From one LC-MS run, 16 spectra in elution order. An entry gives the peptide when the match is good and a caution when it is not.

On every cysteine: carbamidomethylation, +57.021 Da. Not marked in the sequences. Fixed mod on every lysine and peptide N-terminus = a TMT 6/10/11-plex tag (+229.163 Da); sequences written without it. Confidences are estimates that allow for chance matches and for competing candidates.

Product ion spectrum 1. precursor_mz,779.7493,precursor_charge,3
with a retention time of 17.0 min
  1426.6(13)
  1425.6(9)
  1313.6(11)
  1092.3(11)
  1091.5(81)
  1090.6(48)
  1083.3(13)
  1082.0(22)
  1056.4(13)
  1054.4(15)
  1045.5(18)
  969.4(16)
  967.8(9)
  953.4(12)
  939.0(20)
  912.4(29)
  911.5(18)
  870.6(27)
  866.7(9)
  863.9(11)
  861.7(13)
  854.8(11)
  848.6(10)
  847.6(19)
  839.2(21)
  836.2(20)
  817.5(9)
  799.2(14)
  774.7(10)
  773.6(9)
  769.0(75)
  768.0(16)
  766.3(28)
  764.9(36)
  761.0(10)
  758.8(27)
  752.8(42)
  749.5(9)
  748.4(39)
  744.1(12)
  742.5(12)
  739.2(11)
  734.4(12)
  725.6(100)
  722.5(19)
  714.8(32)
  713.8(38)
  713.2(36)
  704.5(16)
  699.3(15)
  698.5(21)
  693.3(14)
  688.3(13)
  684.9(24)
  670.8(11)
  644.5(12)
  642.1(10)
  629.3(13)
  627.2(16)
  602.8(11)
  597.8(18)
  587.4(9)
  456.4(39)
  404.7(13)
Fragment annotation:
- 629.3: y7
- 912.4: y10 +P(+15.99)P(+15.99)G
- 969.4: y11 +G
- 1056.4: y12 +S
- 1313.6: y15 +P(+15.99)GS
- 1426.6: y16 +P(+15.99)
- 742.5: y17++ +G
- 847.6: y19++ +PP(+15.99)
- 587.4: b1 +K
- 644.5: b2 +G
- 911.5: b5 +PP(+15.99)G
- 456.4: b5++
- 597.8: b8++ +P(+15.99)P(+15.99)G
- 684.9: b10++ +SS
- 1425.6: b11 +G
- 939.0: b16++
- 967.8: b17++ +G
- 1082.0: b20++ +ATG
- 761.0: b12-H2O++
- 817.5: b13-H2O++
- 713.8: y16++ or b11++
- 799.2: y18++ or y9
Candidate: KGPP(+15.99)GP(+15.99)P(+15.99)GSSGP(+15.99)P(+15.99)GPAGATGR
Match probability: 60%
Alternatives: KGP(+15.99)P(+15.99)GPP(+15.99)GSSGP(+15.99)P(+15.99)GPAGATGR (5%)

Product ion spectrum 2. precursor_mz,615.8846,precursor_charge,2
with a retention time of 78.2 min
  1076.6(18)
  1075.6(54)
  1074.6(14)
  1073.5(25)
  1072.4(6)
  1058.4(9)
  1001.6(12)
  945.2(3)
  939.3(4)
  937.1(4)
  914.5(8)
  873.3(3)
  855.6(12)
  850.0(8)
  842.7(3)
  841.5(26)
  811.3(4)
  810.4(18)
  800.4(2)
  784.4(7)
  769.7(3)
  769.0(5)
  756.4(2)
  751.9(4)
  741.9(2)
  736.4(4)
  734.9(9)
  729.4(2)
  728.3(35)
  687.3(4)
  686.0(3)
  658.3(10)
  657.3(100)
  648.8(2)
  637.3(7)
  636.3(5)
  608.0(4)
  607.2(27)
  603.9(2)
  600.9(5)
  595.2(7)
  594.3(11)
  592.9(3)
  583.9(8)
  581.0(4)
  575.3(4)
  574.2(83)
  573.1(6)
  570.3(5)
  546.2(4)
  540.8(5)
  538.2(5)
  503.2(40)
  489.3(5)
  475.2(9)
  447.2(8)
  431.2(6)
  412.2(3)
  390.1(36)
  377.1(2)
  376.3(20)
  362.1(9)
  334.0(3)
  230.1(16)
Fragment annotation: none
Candidate: unassigned

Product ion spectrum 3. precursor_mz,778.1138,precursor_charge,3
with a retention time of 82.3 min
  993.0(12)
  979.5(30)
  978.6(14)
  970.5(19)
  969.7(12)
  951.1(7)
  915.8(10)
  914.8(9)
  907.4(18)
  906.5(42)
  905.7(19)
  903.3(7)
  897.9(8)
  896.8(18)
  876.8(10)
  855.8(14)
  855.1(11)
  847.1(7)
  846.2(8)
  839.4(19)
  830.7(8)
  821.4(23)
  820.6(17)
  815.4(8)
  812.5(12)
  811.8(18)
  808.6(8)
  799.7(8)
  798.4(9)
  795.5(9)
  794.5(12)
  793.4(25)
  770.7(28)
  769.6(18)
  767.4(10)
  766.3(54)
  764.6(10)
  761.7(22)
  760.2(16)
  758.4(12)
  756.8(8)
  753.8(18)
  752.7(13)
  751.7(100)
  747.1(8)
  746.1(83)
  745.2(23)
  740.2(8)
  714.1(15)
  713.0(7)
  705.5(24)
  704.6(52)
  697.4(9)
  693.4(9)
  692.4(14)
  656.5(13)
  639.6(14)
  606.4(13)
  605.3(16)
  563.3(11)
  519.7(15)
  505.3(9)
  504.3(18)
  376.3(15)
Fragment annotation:
- 376.3: y1 +K
- 504.3: y2 +Q
- 605.3: y3 +T
- 692.4: y4 +S
- 793.4: y5 +T
- 906.5: y6 +I
- 704.6: y11++
- 820.6: b13++
- 914.8: b15++ +ST
- 978.6: b16++ +Q
- 794.5: y5 iso1
- 907.4: y6 iso1
Candidate: TISQHQISTSIITSTQK as its M+1 isotope
Match probability: 85%
Modified residues: only the fixed ones
Residues whose order the peaks leave open: T1-Q6, I7-I11

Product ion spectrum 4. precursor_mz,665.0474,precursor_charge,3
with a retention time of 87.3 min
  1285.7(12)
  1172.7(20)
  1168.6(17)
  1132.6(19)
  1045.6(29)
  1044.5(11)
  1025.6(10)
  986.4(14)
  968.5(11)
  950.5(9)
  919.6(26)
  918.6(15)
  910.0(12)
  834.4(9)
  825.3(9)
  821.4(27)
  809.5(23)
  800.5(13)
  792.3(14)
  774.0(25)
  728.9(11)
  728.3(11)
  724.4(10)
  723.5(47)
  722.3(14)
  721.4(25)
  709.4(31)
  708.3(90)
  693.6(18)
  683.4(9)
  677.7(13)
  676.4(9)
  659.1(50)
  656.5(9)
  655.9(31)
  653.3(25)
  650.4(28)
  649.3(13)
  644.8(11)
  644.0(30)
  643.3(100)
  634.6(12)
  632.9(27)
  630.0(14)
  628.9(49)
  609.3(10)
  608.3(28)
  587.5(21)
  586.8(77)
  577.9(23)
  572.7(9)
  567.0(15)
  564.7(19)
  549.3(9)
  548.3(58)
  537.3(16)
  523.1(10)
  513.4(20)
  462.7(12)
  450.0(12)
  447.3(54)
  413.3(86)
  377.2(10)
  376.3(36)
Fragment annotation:
- 376.3: y1 +K
- 447.3: y2 +A
- 548.3: y3 +T
- 708.3: y4 +C
- 821.4: y5 +I
- 968.5: y6 +F
- 1168.6: y8 +VT
- 413.3: b6++
- 462.7: b7++ +V
- 1025.6: b8 +T
- 513.4: b8++
- 1172.7: b9 +F
- 586.8: b9++
- 1285.7: b10 +I
- 643.3: b10++
- 723.5: b11++ +C
- 774.0: b12++ +T
- 809.5: b13++ +A
- 950.5: y6-H2O
- 577.9: b9-H2O++
- 800.5: b13-H2O++
- 659.1: prec-H2O+++
- 377.2: y1 iso1
- 549.3: y3 iso1
- 709.4: y4 iso1
Candidate: VRPGADVTFICTAK
Match probability: 99%
Modified residues: only the fixed ones
Residues whose order the peaks leave open: V1-D6

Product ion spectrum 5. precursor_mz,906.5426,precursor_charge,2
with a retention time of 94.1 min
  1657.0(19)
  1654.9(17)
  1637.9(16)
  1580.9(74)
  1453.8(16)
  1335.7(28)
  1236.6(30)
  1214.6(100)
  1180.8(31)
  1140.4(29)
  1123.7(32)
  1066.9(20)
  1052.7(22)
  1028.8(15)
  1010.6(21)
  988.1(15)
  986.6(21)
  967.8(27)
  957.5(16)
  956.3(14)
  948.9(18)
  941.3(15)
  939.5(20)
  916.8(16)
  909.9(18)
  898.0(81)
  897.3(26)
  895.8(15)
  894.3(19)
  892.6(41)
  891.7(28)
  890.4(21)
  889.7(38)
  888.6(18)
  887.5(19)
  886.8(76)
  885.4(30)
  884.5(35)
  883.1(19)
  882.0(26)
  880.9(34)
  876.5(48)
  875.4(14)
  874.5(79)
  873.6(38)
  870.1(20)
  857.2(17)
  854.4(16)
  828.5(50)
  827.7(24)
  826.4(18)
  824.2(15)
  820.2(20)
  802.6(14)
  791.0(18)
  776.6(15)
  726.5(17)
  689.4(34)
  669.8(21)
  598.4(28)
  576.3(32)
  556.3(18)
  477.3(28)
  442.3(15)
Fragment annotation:
- 477.3: y2 +TK
- 576.3: y3 +V
- 689.4: y4 +L
- 802.6: y5 +L
- 873.6: y6 +A
- 986.6: y7 +L
- 1123.7: y8 +H
- 1180.8: y9 +G
- 1453.8: y12 +TTA
- 826.4: b6
- 939.5: b7 +L
- 1010.6: b8 +A
- 1236.6: b10 +LL
- 1335.7: b11 +V
- 897.3: prec-H2O++
Candidate: ETTAGHLALLVTK
Match probability: 90%
Modified residues: only the fixed ones
Residues whose order the peaks leave open: T2-A4, T12-K13

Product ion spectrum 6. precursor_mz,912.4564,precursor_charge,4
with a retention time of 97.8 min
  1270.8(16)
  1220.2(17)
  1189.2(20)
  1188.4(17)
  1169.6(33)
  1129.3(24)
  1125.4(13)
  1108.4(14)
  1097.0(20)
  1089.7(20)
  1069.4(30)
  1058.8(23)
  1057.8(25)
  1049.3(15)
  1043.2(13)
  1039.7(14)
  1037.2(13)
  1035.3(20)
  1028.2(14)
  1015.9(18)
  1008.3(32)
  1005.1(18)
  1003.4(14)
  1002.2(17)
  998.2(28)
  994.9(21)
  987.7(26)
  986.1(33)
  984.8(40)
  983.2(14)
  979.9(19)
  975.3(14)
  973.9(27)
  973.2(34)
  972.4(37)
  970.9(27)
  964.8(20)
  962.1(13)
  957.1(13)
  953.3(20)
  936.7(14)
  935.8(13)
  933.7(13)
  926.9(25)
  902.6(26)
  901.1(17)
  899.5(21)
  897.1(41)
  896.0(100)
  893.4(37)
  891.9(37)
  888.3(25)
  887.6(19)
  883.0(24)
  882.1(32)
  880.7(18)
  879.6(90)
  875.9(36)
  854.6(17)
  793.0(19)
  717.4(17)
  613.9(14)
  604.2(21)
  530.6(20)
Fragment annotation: none
Candidate: no confident match

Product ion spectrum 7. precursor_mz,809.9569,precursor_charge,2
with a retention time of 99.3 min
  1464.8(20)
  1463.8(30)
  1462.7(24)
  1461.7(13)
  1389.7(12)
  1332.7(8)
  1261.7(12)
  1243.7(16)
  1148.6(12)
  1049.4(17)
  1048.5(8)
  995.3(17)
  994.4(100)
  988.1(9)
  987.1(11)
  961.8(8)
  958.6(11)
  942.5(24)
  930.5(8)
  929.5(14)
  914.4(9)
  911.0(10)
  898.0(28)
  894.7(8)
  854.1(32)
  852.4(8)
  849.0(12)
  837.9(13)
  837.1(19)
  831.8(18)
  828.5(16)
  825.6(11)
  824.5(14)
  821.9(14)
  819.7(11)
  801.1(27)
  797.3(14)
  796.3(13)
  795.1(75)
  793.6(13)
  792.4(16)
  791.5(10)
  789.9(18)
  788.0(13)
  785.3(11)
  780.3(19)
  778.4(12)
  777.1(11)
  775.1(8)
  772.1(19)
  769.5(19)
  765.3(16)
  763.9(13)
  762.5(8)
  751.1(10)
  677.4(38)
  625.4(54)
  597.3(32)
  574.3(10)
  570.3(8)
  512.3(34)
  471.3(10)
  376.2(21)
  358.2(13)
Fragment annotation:
- 376.2: y1 +K
- 677.4: y4 +P(+15.99)GM
- 824.5: y5 +F
- 994.4: y7 +P(+15.99)G
- 1332.7: y11
- 512.3: b4
- 625.4: b5 +I
- 942.5: b8 +P(+15.99)GF
- 1243.7: b11 +P(+15.99)GM
- 358.2: y1-H2O
- 597.3: a5
- 801.1: prec-H2O++
- 995.3: y7 iso1
Candidate: GPAGIP(+15.99)GFP(+15.99)GMK
Match probability: 60%
Alternatives: GPAGIP(+15.99)GFPGM(+15.99)K (5%)

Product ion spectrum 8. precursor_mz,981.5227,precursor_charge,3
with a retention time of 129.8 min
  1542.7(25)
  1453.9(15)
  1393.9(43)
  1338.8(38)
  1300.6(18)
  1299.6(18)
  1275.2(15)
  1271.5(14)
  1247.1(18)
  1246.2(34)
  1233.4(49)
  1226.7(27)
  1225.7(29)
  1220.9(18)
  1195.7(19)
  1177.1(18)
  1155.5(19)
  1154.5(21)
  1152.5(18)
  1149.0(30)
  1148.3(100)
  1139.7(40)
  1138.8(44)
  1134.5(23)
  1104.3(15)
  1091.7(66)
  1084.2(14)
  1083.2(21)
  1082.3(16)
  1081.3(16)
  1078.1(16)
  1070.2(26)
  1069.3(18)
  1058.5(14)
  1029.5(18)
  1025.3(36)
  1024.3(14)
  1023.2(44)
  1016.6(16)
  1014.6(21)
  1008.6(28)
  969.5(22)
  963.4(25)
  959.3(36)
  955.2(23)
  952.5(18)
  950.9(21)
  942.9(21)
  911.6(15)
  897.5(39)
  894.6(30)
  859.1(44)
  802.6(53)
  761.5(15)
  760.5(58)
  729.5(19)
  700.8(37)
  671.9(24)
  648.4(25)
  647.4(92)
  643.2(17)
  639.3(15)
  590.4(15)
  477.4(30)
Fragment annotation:
- 477.4: y2 +TK
- 590.4: y3 +L
- 647.4: y4 +G
- 760.5: y5 +L
- 897.5: y6 +H
- 1154.5: y8 +EQ
- 1225.7: y9 +A
- 1338.8: y10 +L
- 1453.9: y11 +N(+0.98)
- 1152.5: y18++
- 639.3: b4
- 1029.5: b7 +YNL
- 1271.5: b9 +QN
- 671.9: b10++ +A
- 959.3: b15++
- 1023.2: b16++ +Q
- 1149.0: b18++ +HL
- 1177.1: b19++ +G
- 1233.4: b20++ +L
- 1008.6: y7-NH3
- 1083.2: b17-H2O++
- 1275.2: b21-H2O++
- 950.9: b15-NH3++ or b15-H2O++
- 648.4: y4 iso1
- 761.5: y5 iso1
- 1155.5: y8 iso1
- 1226.7: y9 iso1
Candidate: SNAHYNLQNAFN(+0.98)LAEQHLGLTK
Match probability: 65%
Alternatives: SNAHYNLQNAFNLAEQ(+0.98)HLGLTK (10%); SNAHYNLQ(+0.98)NAFNLAEQHLGLTK (5%); SNAHYNLQN(+0.98)AFNLAEQHLGLTK (5%)

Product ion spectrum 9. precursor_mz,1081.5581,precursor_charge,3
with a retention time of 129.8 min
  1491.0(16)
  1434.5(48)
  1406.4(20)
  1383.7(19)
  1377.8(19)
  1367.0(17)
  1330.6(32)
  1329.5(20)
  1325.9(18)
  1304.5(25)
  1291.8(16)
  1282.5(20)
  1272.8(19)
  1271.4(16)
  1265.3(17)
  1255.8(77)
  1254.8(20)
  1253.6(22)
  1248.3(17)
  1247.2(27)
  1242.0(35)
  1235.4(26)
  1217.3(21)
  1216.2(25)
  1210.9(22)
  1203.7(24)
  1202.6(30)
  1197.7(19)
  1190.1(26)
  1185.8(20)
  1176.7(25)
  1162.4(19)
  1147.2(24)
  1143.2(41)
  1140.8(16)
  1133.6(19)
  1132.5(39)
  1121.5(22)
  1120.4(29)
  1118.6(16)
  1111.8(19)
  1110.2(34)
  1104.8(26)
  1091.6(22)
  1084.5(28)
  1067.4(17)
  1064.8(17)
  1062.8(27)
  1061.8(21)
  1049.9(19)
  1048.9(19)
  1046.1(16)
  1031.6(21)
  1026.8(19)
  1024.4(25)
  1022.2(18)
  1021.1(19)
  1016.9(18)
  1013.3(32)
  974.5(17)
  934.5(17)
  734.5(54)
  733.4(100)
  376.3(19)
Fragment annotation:
- 376.3: y1 +K
- 733.4: y4 +PFI
- 1024.4: y7 +PGH
- 1253.6: y9 +DN
- 1021.1: y16++
- 1185.8: y19++ +TLD
- 1406.4: y23++
- 974.5: b7
- 1202.6: b9 +LD
- 1330.6: b10 +Q
- 1110.2: b18++
- 1255.8: b21++ +PGH
- 1304.5: b22++ +P
- 1377.8: b23++ +F
- 1434.5: b24++ +I
- 734.5: y4 iso1
- 1203.7: b9 iso1
Candidate: TTPTGWTLDQCIQ(+0.98)TGVDNPGHPFIK
Match probability: 60%
Alternatives: TTPTGWTLDQCIQTGVDN(+0.98)PGHPFIK (20%); TTPTGWTLDQ(+0.98)CIQTGVDNPGHPFIK (10%)

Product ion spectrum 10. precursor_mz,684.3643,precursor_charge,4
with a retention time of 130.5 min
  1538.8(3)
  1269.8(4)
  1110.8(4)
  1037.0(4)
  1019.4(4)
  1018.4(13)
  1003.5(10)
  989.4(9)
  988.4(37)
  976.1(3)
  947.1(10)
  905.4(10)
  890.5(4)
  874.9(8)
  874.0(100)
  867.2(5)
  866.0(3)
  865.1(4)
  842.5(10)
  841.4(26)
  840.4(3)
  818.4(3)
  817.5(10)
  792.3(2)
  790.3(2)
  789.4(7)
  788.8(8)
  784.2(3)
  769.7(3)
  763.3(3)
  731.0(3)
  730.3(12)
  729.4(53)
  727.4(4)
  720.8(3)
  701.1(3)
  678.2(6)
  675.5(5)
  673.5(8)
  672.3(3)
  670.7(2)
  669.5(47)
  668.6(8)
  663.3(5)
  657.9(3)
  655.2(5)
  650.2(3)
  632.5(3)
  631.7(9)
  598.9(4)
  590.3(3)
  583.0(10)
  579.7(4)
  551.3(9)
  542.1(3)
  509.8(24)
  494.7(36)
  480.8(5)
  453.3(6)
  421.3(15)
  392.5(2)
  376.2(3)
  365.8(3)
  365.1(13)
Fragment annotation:
- 729.4: y7
- 365.1: y7++
- 598.9: y12++
- 788.8: y16++
- 874.0: y18++ +P(+15.99)G
- 976.1: y20++ +GF
- 841.4: b7
- 421.3: b7++
- 988.4: b8 +F
- 494.7: b8++
- 551.3: b9++ +P(+15.99)
- 1538.8: b14
- 890.5: b17++ +P(+15.99)GA
- 947.1: b18++ +I
- 1003.5: b19++ +I
- 817.5: y17++ or b15-H2O++
- 730.3: y7 iso1
- 989.4: b8 iso1
Candidate: GPTGIEGFP(+15.99)GPP(+15.99)GLP(+15.99)GAIIPGQTGNR
Match probability: 35%

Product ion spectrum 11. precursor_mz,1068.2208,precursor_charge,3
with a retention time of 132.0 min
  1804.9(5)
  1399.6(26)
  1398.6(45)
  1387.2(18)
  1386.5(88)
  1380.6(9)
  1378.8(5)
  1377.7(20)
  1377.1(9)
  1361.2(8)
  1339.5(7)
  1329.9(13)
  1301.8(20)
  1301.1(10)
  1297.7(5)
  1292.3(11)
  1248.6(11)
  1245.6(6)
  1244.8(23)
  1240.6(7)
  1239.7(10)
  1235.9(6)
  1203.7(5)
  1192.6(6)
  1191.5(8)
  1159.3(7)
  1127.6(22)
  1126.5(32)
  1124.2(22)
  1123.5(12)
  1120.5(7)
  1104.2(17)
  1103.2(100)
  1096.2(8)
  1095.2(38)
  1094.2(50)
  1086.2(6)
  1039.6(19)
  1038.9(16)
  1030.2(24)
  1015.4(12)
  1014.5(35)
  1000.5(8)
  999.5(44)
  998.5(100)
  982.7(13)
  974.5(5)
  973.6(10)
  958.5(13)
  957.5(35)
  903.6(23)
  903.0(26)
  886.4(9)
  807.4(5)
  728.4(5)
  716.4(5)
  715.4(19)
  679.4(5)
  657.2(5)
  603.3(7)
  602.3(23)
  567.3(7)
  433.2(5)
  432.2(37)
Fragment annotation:
- 432.2: y4
- 602.3: y6 +GL
- 715.4: y7 +L
- 998.5: y10 +P(+15.99)GI
- 1126.5: y12 +GA
- 1239.7: y13 +L
- 1804.9: y19
- 903.0: y19++
- 1123.5: y24++
- 1159.3: y25++ +A
- 657.2: b5
- 728.4: b6 +A
- 886.4: b8 +GT
- 957.5: b9 +A
- 1014.5: b10 +G
- 1240.6: b12 +P(+15.99)P(+15.99)
- 1297.7: b13 +G
- 1398.6: b14 +T
- 982.7: b20++
- 1103.2: b23++ +LGA
- 1244.8: b26++ +P(+15.99)GI
- 1301.1: b27++ +L
- 1329.9: b28++ +G
- 1386.5: b29++ +L
- 1086.2: y23-H2O++
- 1380.6: b14-H2O
- 1094.2: b23-H2O++
- 1292.3: b27-H2O++
- 973.6: b20-H2O++ or y21-NH3++
- 1030.2: b21-H2O++ or y22-NH3++
- 1038.9: b21++ or y22++
- 433.2: y4 iso1
- 603.3: y6 iso1
- 716.4: y7 iso1
- 958.5: b9 iso1
- 999.5: y10 iso1
- 1015.4: b10 iso1
- 1399.6: b14 iso1
Candidate: GPSGEAGTAGP(+15.99)P(+15.99)GTP(+15.99)GPQGLLGAP(+15.99)GILGLP(+15.99)GSR
Match probability: 35%

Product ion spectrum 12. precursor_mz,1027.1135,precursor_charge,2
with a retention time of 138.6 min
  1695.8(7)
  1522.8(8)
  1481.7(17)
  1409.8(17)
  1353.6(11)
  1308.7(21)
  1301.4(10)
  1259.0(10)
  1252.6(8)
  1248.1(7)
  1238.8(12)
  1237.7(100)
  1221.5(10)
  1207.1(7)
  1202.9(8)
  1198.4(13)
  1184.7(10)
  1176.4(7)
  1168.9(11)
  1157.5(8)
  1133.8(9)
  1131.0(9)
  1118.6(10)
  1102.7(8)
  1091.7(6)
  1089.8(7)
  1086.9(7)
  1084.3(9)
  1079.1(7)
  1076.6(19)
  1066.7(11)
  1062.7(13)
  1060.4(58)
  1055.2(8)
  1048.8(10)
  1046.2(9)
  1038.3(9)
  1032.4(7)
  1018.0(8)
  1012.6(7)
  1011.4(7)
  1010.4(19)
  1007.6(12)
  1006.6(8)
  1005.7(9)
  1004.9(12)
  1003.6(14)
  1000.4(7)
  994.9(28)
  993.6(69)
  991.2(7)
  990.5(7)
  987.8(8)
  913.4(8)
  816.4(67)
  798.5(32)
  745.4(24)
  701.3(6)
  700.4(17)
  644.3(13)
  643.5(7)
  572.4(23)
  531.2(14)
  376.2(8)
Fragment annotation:
- 376.2: y1 +K
- 572.4: y3 +PV
- 643.5: y4 +A
- 700.4: y5 +G
- 993.6: y8 +PPV
- 1237.7: y10 +PF
- 1308.7: y11 +A
- 1409.8: y12 +T
- 1522.8: y13 +L
- 531.2: b3 +TAE
- 644.3: b4 +L
- 745.4: b5 +T
- 816.4: b6 +A
- 913.4: b7 +P
- 1060.4: b8 +F
- 1157.5: b9 +P
- 1353.6: b11 +PV
- 1481.7: b13 +GA
- 798.5: b6-H2O
- 1018.0: prec-H2O++
- 701.3: y5 iso1
- 1238.8: y10 iso1
Candidate: TAELTAPFPPVGAPVK
Match probability: 99%
Modified residues: only the fixed ones
Residues whose order the peaks leave open: T1-E3, P10-V11, P14-V15

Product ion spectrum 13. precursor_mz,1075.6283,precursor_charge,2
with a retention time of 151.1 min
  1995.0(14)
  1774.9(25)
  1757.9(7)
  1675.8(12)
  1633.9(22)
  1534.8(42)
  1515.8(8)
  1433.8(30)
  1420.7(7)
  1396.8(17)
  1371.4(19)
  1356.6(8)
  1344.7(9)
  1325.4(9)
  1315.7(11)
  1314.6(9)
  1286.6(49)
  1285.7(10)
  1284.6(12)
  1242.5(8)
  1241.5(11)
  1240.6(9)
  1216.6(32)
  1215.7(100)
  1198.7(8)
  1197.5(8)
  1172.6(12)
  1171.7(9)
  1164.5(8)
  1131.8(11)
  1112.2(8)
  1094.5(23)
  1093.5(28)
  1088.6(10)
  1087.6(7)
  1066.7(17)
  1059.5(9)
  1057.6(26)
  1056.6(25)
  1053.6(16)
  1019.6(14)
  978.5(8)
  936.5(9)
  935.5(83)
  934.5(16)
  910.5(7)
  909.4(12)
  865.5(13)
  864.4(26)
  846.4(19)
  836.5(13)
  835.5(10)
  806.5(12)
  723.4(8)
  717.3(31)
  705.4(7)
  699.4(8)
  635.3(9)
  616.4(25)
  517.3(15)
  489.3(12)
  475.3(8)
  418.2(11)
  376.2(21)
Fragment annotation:
- 376.2: y1 +K
- 489.3: y2 +I
- 1087.6: y7
- 1315.7: y9 +VQ(+0.98)
- 1515.8: y11 +SL
- 635.3: b3 +YLE
- 835.5: b5 +SL
- 934.5: b6 +V
- 1164.5: b8 +Q(+0.98)T
- 1420.7: b10 +QQ
- 1774.9: b13 +QLI
- 1198.7: y8-H2O
- 705.4: b4-NH3
- 1633.9: a12
- 1066.7: prec-H2O++
Candidate: YLESLVQ(+0.98)TQQQLIK
Match probability: 25%

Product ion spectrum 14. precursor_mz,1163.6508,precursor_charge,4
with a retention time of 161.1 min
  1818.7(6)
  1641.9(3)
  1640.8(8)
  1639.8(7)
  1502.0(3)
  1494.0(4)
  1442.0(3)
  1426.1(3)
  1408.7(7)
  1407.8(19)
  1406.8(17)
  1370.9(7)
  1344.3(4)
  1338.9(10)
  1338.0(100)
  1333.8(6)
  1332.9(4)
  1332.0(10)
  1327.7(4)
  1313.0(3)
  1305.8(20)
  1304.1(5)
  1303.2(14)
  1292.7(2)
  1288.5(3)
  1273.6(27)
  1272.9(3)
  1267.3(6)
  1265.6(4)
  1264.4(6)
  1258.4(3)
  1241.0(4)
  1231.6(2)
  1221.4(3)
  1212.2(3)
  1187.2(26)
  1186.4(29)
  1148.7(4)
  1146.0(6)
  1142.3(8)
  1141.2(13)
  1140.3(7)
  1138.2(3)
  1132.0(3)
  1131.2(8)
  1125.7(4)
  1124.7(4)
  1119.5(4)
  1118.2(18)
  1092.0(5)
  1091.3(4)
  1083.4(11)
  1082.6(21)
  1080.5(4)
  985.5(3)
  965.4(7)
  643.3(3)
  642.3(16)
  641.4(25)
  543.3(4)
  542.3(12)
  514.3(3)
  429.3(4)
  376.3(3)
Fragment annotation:
- 376.3: y1 +K
- 1406.8: y10
- 1186.4: y18++
- 1264.4: y20++ +GV
- 429.3: b2 +QA
- 542.3: b3 +L
- 641.4: b4 +V
- 1091.3: b19++
- 1292.7: y9-NH3
- 514.3: a3
- 543.3: b3 iso1
Candidate: QALVPPPPPGTPYELSLHGVPPGGKPSDPIIYQGIMDK as its M+1 isotope
Match probability: 85%
Modified residues: only the fixed ones
Residues whose order the peaks leave open: Q1-A2, P5-H18, P21-D28, P29-D37

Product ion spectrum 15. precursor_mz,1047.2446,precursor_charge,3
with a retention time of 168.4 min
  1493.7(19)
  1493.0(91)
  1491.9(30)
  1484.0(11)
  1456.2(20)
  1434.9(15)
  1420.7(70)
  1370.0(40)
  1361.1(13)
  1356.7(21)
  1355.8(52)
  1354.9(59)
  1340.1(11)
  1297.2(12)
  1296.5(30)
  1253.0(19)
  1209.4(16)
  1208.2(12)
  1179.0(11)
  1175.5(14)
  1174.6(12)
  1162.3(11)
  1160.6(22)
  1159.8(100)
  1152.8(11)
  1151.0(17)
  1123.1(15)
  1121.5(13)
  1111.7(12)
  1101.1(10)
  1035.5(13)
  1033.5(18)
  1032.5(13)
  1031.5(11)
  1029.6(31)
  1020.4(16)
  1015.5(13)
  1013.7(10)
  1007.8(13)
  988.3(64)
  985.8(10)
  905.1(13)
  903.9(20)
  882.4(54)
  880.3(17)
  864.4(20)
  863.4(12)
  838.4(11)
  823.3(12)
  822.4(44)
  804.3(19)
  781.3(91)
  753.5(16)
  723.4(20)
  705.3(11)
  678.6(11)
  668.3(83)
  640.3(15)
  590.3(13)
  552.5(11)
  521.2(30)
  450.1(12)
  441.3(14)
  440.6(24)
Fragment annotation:
- 441.3: y8++
- 590.3: y11++ +VAQ
- 1159.8: y23++
- 1209.4: y24++ +V
- 1253.0: y25++ +S
- 1296.5: y26++ +S
- 1370.0: y27++ +F
- 1420.7: y28++ +T
- 723.4: b5
- 822.4: b6 +V
- 1032.5: b8 +PL
- 1174.6: b10 +AA
- 1179.0: b22++
- 1434.9: b27++
- 863.4: y8-H2O
- 705.3: b5-H2O
- 521.2: a3
- 804.3: y15++ or b6-H2O
- 823.3: b6 iso1
Candidate: ATFSSVPLAASISAVSLEVAQPGPSN(+0.98)RPR
Match probability: 40%
Alternatives: ATFSSVPLAASISAVSLEVAQ(+0.98)PGPSNRPR (40%); ATFSSVPLAASISAVSLEVAQPGPSNRPR as its M+1 isotope (5%)

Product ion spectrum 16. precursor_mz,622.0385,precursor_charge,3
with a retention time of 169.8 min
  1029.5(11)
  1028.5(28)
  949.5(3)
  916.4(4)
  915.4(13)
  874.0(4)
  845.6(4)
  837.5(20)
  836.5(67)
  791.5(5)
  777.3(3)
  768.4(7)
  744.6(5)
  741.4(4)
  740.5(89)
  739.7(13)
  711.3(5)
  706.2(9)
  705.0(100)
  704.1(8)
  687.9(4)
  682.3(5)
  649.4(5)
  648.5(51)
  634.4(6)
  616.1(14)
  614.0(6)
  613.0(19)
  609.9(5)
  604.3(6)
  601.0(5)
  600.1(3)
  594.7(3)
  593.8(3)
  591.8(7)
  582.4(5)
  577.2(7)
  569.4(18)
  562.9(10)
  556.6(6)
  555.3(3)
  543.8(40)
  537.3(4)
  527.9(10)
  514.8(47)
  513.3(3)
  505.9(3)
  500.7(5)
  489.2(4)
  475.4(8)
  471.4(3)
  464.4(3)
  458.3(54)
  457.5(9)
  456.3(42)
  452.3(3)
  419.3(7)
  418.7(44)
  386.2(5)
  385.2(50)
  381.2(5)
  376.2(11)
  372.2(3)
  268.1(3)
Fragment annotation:
- 385.2: y3 +PLR
- 456.3: y4 +A
- 569.4: y5 +L
- 836.5: y8 +PGL
- 418.7: y8++
- 949.5: y9 +L
- 475.4: y9++
- 372.2: b2 +AA
- 582.4: b4 +PL
- 768.4: b6 +Q(+0.98)G
- 915.4: b7 +M(+15.99)
- 458.3: b7++
- 1028.5: b8 +L
- 514.8: b8++
- 591.8: b10++ +PG
- 648.5: b11++ +L
- 705.0: b12++ +L
- 740.5: b13++ +A
- 845.6: b15++ +PL
- 616.1: prec-H2O+++
- 386.2: y3 iso1
- 837.5: y8 iso1
- 916.4: b7 iso1
- 1029.5: b8 iso1
Candidate: AAPLQ(+0.98)GM(+15.99)LPGLLAPLR
Match probability: 98%
Modified residues: deamidation on Q5 and oxidation on M7
Residues whose order the peaks leave open: A1-A2, P3-L4, Q5-G6, P9-G10, P14-L15

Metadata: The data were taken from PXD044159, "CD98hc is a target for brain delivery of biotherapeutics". The sample under study is from Homo sapiens. Peptides were generated by digestion with trypsin. The peptide ions were fragmented by CID; the mass spectrometer was Orbitrap Fusion. Fragment m/z values are accurate only to about 0.5.